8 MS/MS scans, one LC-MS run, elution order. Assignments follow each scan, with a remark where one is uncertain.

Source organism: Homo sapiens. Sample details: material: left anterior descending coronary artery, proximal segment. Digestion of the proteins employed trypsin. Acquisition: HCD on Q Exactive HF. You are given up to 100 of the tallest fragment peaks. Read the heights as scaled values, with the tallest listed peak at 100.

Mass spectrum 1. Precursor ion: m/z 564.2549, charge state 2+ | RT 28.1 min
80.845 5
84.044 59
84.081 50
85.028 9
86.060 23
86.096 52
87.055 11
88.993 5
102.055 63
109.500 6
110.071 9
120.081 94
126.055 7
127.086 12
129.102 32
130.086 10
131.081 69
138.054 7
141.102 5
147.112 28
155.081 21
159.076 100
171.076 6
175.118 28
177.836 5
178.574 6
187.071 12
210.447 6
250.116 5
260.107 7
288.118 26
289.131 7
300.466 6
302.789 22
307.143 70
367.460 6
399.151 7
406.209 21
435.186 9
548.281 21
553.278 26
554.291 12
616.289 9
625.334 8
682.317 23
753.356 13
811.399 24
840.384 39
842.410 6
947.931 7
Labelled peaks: 84.04 (E-H2O immonium); 84.08 (K-NH3 immonium); 102.06 (E immonium); 120.08 (F immonium); 129.10 (y(1)-H2O); 130.09 (y(1)-NH3); 131.08 (a(2)); 147.11 (y(1)); 159.08 (b(2)); 187.07 (internal GE); 260.11 (internal VC[Carbamidomethyl]); 288.12 (b(3)); 289.13 (y(2)-H2O); 307.14 (y(2)); 406.21 (y(3)); 435.19 (internal SAEF); 553.28 (y(4)); 682.32 (y(5)); 753.36 (y(6)); 840.38 (y(7))
Putative peptide: TGESAEFVC[Carbamidomethyl]K (99%)
Monoisotopic mass: 1126.4965 Da
Bond coverage: 8 of 9
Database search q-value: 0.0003
Protein's organism: Homo sapiens

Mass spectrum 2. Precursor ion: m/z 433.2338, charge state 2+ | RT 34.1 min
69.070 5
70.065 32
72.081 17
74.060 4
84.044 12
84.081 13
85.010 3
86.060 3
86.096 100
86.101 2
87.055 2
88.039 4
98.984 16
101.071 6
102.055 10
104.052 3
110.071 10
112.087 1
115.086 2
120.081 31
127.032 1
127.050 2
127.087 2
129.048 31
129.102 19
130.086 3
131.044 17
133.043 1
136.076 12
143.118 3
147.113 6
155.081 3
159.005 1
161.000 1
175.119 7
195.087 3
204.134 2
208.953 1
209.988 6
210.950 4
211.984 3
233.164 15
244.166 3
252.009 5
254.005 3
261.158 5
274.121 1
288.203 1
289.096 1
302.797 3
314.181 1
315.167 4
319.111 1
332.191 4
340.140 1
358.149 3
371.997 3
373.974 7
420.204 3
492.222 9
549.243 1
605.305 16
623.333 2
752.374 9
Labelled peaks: 84.04 (Q-NH3 immonium); 84.08 (K-NH3 immonium); 86.10 (L/I immonium); 101.07 (Q immonium); 120.08 (F immonium); 129.10 (y(1)-H2O); 130.09 (y(1)-NH3); 133.04 (C(cam) immonium); 147.11 (y(1)); 204.13 (y(2)); 233.16 (a(2)); 261.16 (b(2)); 274.12 (internal LC[Carbamidomethyl]); 289.10 (internal C[Carbamidomethyl]Q); 314.18 (y(3)-H2O); 315.17 (y(3)-NH3); 332.19 (y(3)); 492.22 (y(4)); 549.24 (internal FLC[Carbamidomethyl]Q); 605.31 (y(5)); 752.37 (y(6))
Putative peptide: IFLC[Carbamidomethyl]QGK (99%)
Monoisotopic mass: 864.4528 Da
Bond coverage: 6 of 6
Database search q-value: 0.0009
Protein's organism: Homo sapiens

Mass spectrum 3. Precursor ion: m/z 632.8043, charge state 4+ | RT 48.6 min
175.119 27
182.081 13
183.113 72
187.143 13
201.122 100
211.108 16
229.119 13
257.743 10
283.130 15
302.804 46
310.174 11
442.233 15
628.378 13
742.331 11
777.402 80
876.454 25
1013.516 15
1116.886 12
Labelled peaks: none
Putative peptide: unknown

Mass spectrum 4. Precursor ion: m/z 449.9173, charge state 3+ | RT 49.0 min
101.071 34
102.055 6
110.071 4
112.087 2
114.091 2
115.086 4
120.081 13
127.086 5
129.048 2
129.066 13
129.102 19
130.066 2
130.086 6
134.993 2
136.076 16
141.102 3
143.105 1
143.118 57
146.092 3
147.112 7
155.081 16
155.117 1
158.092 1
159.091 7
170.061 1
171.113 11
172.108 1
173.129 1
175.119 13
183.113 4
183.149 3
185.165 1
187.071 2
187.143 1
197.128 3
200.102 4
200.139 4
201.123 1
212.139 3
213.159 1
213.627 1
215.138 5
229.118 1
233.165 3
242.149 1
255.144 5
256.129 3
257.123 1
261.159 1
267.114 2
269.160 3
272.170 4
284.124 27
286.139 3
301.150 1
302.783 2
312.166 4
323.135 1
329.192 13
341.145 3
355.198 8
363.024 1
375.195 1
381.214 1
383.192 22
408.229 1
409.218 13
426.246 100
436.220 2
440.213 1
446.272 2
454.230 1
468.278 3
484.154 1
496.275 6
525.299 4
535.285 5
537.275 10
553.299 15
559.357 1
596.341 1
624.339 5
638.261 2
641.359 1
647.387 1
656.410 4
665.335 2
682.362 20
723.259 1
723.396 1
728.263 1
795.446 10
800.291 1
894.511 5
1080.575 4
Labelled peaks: 101.07 (Q immonium); 102.06 (E immonium); 112.09 (R-NH3 immonium); 127.09 (internal PG-CO); 129.07 (internal GA); 143.12 (a(2)); 155.08 (internal PG); 158.09 (y(1)-NH3); 171.11 (b(2)); 172.11 (internal AQ-CO); 175.12 (y(1)); 185.17 (internal VL-CO); 187.07 (internal GE); 200.10 (internal AQ); 201.12 (internal EV-CO); 213.16 (internal VL); 213.63 (y(4)(2+)); 229.12 (internal EV); 242.15 (internal LGA); 255.14 (y(2)-NH3); 257.12 (internal GAQ); 272.17 (y(2)); 284.12 (internal PGE); 286.14 (internal GEV); 312.17 (y(3)-NH3); 329.19 (y(3)); 383.19 (internal PGEV); 409.22 (y(4)-NH3); 426.25 (y(4)); 436.22 (b(5)-H2O); 454.23 (b(5)); 496.28 (internal PGEVL); 525.30 (a(6)); 535.29 (b(6)-H2O); 537.28 (y(5)-NH3); 553.30 (b(6)); 665.34 (y(7)-NH3); 682.36 (y(7)); 723.40 (b(8)); 795.45 (y(8)); 894.51 (y(9)); 1080.58 (y(11))
Putative peptide: GLPGEVLGAQPGPR (99%)
Monoisotopic mass: 1346.7306 Da
Bond coverage: 10 of 13
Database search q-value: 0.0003
Protein's organism: Homo sapiens

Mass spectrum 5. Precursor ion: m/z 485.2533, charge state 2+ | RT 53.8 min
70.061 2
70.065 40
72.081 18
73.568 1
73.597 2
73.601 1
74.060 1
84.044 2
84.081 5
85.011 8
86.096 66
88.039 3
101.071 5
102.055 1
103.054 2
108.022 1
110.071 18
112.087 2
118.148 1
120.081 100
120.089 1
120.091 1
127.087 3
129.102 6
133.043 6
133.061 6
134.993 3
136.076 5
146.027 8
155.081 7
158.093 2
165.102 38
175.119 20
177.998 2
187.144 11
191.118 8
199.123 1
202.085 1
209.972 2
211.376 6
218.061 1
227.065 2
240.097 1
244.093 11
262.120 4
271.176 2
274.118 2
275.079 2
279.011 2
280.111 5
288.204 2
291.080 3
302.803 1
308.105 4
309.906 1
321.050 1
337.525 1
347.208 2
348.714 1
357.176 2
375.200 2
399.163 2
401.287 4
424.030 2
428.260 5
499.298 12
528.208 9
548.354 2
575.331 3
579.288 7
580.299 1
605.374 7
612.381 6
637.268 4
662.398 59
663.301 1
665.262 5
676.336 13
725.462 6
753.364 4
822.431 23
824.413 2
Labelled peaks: 86.10 (L/I immonium); 112.09 (R-NH3 immonium); 120.08 (F immonium); 133.04 (C(cam) immonium); 158.09 (y(1)-NH3); 175.12 (y(1)); 218.06 (internal C[Carbamidomethyl]G); 262.12 (internal GGF); 271.18 (y(2)-NH3); 275.08 (internal C[Carbamidomethyl]GG); 280.11 (a(2)); 288.20 (y(2)); 308.11 (b(2)); 375.20 (internal GGFL); 401.29 (y(3)); 548.35 (y(4)); 605.37 (y(5)); 662.40 (y(6)); 822.43 (y(7))
Putative peptide: FC[Carbamidomethyl]GGFLIR (99%)
Monoisotopic mass: 968.4902 Da
Bond coverage: 7 of 7
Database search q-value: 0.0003
Protein's organism: Homo sapiens

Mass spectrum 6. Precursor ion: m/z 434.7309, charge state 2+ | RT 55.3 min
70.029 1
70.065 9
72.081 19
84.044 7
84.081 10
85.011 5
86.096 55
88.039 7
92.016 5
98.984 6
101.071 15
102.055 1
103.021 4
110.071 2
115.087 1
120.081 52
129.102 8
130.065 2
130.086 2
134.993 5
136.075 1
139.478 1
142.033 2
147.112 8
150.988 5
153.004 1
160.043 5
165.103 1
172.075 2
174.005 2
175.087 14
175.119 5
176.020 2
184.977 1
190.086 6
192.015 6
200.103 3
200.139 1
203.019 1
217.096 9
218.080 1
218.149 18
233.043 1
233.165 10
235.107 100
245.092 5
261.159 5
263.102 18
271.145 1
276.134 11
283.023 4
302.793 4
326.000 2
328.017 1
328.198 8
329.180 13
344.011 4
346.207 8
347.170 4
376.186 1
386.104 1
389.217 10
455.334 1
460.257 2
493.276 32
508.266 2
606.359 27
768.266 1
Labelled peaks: 84.04 (Q-NH3 immonium); 84.08 (K-NH3 immonium); 86.10 (L/I immonium); 88.04 (a(1)); 101.07 (Q immonium); 120.08 (F immonium); 129.10 (y(1)-H2O); 130.09 (y(1)-NH3); 147.11 (y(1)); 200.10 (internal QA); 200.14 (y(2)-H2O); 218.15 (y(2)); 233.17 (internal FL-CO); 235.11 (a(2)); 245.09 (b(2)-H2O); 261.16 (internal FL); 263.10 (b(2)); 276.13 (internal FQ); 328.20 (y(3)-H2O); 329.18 (y(3)-NH3); 346.21 (y(3)); 347.17 (internal FQA); 376.19 (b(3)); 389.22 (internal LFQ); 460.26 (internal LFQA); 493.28 (y(4)); 606.36 (y(5))
Putative peptide: DFLFQAK (99%)
Monoisotopic mass: 867.4491 Da
Bond coverage: 5 of 6
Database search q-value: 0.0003
Protein's organism: Homo sapiens

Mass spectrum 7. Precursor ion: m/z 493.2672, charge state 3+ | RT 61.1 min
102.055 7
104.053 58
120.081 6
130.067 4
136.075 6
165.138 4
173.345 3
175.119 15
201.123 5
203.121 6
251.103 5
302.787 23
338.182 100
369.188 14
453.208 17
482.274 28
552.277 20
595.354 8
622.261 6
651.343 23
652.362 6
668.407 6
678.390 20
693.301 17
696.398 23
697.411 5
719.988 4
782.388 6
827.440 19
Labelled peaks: 104.05 (M immonium); 136.08 (Y immonium); 175.12 (y(1)); 338.18 (y(2)); 369.19 (b(3)); 453.21 (y(3)); 482.27 (b(4)); 552.28 (y(4)); 595.35 (b(5)); 651.34 (y(5)); 668.41 (a(6)); 678.39 (b(6)-H2O); 696.40 (b(6)); 782.39 (y(6)); 827.44 (b(7))
Putative peptide: RPDLLTMVVDYR (99%)
Monoisotopic mass: 1476.7759 Da
Bond coverage: 9 of 11
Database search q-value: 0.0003
Protein's organism: Homo sapiens

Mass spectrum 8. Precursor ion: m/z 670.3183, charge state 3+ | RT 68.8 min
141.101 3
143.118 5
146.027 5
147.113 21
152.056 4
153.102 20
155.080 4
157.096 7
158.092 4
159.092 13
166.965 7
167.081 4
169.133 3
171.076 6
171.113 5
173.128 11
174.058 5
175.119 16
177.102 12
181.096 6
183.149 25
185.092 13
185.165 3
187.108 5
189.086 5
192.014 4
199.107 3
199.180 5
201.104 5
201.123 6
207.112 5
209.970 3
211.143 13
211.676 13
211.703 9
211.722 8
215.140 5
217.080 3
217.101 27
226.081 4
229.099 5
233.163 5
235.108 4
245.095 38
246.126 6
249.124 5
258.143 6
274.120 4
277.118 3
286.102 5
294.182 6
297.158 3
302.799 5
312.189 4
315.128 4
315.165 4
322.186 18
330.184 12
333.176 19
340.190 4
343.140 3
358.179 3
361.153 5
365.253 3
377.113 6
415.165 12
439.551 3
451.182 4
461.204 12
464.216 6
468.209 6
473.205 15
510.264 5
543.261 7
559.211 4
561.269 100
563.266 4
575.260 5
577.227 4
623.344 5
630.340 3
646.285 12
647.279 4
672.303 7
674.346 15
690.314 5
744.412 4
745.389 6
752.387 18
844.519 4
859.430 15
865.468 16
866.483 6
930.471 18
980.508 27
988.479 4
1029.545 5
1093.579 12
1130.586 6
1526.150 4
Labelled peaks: 147.11 (y(1)); 189.09 (a(2)); 217.08 (b(2)); 258.14 (y(2)-H2O); 315.13 (internal ENA); 315.17 (y(3)-H2O); 333.18 (y(3)); 343.14 (internal C[Carbamidomethyl]LS-H2O); 361.15 (internal C[Carbamidomethyl]LS); 377.11 (b(3)); 415.17 (internal PMGE); 461.20 (internal PSFE); 464.22 (y(4)); 543.26 (y(5)-H2O); 559.21 (b(5)-H2O); 561.27 (y(5)); 577.23 (b(5)); 646.29 (internal PSFENA); 672.30 (b(6)-H2O); 674.35 (y(6)); 690.31 (b(6)); 745.39 (y(7)); 859.43 (y(8)); 988.48 (y(9))
Putative peptide: TDC[Carbamidomethyl]LSLPSFENAIPMGEK (99%)
Monoisotopic mass: 2007.9282 Da
Bond coverage: 12 of 17
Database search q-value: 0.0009
Protein's organism: Homo sapiens